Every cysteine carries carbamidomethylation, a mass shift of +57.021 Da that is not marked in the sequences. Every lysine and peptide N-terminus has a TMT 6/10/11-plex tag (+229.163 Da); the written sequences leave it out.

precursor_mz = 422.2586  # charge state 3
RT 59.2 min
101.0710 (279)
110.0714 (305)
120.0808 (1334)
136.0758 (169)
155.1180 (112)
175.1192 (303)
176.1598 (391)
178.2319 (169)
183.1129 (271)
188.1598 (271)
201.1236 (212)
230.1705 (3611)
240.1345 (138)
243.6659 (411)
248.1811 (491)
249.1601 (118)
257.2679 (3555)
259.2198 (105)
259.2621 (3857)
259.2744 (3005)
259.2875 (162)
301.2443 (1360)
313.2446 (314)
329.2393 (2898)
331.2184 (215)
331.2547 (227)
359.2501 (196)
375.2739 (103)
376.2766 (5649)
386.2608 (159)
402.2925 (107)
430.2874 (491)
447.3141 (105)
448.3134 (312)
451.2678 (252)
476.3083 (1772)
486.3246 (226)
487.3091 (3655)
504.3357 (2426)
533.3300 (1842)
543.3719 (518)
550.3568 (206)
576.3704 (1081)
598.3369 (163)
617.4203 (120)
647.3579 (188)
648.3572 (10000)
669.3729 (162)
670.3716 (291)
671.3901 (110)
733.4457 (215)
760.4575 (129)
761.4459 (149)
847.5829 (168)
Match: VFGDLQK
Est. probability: 99%
Modified residues: only the fixed ones
Precursor error: -4.2 ppm
Share of listed intensity explained: 65%
Backbone bonds with an ion: 6 of 6
Measured neutral mass: 1263.754 Da
Identified fragments: y1 (376.2766) | y2 (504.3357) | y3 (617.4203) | b1 (329.2393) | b2 (476.3083) | b3 (533.3300) | b4 (648.3572) | b5 (761.4459) | y1-NH3 (359.2501) | y2-H2O (486.3246) | y2-NH3 (487.3091) | a1 (301.2443) | a2 (448.3134) | a5 (733.4457) | immonium Q (101.0710) | immonium F (120.0808) | intact tag (230.1705)

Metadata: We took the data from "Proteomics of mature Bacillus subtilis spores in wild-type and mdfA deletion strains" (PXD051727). Sample: Bacillus subtilis PY79. Experimental condition: strain: PY79; material: mature spores; extract: high pH reversed-phase peptide fraction; fraction: 6. The protease here was trypsin. These spectra were measured on Orbitrap Fusion.